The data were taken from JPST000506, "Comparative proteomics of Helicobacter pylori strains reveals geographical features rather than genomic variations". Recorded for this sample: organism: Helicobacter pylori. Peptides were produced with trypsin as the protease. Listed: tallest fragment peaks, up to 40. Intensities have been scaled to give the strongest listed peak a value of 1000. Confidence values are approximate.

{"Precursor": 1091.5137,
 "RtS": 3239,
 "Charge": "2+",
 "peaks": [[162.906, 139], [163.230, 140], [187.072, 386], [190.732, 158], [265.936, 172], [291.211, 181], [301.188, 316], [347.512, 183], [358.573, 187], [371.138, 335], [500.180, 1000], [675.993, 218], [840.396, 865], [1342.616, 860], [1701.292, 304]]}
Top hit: C(pyrocam)GLGELNIPENEPGSSIMPGK
P(correct): 35%
Neutral mass: 2181.013 Da
Identified fragments: 187.072 (GE internal) | 301.188 (y3) | 371.138 (b4) | 500.180 (b5) | 840.396 (b8) | 1342.616 (y13)